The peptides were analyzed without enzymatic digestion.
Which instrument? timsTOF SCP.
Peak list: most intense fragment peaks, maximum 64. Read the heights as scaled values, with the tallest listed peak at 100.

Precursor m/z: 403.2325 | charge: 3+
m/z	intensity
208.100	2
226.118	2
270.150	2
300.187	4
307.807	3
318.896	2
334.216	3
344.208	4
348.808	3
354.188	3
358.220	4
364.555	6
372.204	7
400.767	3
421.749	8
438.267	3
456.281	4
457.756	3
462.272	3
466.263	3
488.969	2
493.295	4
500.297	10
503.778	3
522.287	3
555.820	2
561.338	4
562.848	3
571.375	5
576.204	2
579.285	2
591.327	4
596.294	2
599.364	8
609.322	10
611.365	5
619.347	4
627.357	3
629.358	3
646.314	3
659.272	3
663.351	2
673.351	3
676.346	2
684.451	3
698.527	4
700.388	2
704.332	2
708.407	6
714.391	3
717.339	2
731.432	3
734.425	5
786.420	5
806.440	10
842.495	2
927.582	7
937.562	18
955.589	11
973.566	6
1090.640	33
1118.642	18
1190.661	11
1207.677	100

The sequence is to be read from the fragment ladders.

With m/z 403.2325 and charge 3+, the precursor has a neutral mass of 1206.676 Da.

Stepping through the b ions from the N-terminus, beginning from a proton (1.007):
b ion 372.204: +371.197 = a gap, left open
b ion 500.297: +128.093 = K
b ion 599.364: +99.067 = V
b ion 714.391: +115.027 = D
b ion 842.495: +128.104 = K
b ion 955.589: +113.094 = L/I
b ion 1118.642: +163.053 = Y
From the last b ion to the whole peptide (MH+ - H2O): 71.03 = A

These singly charged ions give only part of the sequence: [371.197 Da]KVDKLYA. I and L are not distinguished.

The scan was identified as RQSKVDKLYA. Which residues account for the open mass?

- RQS: calculated 371.192, observed 371.197
Calculated mass 1206.672 Da; observed 1206.676 Da.

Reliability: almost certain, 99%
Marked peaks:
300.187 b5^2
344.208 a3
354.188 b3-H2O
372.204 b3
421.749 b7^2
456.281 internal VDKL
462.272 y8^2
500.297 b4
571.375 a5
591.327 y5-H2O
599.364 b5
609.322 y5
708.407 y6
714.391 b6
842.495 b7
927.582 a8
937.562 b8-H2O
955.589 b8
1090.640 a9
1118.642 b9
1207.677 precursor